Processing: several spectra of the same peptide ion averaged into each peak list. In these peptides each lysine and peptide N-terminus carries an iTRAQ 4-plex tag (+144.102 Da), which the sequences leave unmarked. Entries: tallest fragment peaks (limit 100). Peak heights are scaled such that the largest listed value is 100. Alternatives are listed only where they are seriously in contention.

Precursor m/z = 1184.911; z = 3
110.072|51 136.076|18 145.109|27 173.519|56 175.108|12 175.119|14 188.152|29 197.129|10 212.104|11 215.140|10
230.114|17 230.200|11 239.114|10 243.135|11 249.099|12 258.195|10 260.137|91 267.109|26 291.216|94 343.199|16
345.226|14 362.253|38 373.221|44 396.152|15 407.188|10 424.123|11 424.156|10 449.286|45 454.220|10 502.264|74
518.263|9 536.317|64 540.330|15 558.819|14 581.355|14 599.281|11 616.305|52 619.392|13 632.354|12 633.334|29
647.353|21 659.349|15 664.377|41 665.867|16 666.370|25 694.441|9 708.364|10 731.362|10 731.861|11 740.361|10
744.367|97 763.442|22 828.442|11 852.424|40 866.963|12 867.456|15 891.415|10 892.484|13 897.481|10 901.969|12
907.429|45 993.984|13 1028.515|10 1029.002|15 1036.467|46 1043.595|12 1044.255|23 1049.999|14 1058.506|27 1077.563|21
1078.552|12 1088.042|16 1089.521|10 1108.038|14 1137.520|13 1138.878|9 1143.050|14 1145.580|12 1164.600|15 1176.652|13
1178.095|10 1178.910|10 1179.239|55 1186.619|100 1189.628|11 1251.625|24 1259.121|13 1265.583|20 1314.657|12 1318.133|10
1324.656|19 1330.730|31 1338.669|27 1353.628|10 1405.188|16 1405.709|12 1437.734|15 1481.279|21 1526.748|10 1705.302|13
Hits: {"DIENQYETQITQIEHEVSSSGQEVQSSAK": "99%"}
Modified residues: only the fixed ones | Formula: C143[13C]6H238N40[15N]2O58 | Calculated monoisotopic mass: 3551.7107 Da | Order taken from the database: T11-E14, G21-Q22
Peak identities: {"110.072": "immonium H", "136.076": "immonium Y", "145.109": "whole tag", "197.129": "internal-IT-H2O", "212.104": "internal-TQ-H2O", "215.140": "internal-IT", "230.114": "internal-TQ", "239.114": "internal-EH-CO", "243.135": "internal-IE", "249.099": "internal-EH-H2O", "260.137": "b(1)", "267.109": "internal-EH", "291.216": "y(1)", "343.199": "internal-TQI", "345.226": "a(2)", "362.253": "y(2)", "373.221": "b(2)", "396.152": "internal-EHE", "449.286": "y(3)", "502.264": "b(3)", "536.317": "y(4)", "599.281": "b(4)-NH3", "616.305": "b(4)", "647.353": "y(5)-NH3", "664.377": "y(5)", "744.367": "b(5)", "763.442": "y(6)", "852.424": "y(15)^2", "892.484": "y(7)", "907.429": "b(6)", "993.984": "b(15)^2", "1028.515": "y(18)-H2O^2", "1029.002": "y(18)-NH3^2", "1036.467": "b(7)", "1049.999": "b(16)-NH3^2", "1058.506": "b(16)^2", "1077.563": "y(9)", "1078.552": "y(9) M+1", "1088.042": "y(19)^2", "1108.038": "b(17)^2", "1137.520": "b(8)", "1143.050": "b(18)-NH3^2", "1164.600": "y(10)", "1178.910": "parent-H2O^3", "1179.239": "parent-NH3^3", "1251.625": "y(11)", "1265.583": "b(9)", "1314.657": "y(23)-H2O^2", "1338.669": "y(12)", "1405.188": "y(24)^2", "1405.709": "y(24)^2 M+1", "1437.734": "y(13)"}

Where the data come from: The specimen is from Plasmodium falciparum. Ion dissociation was performed by HCD.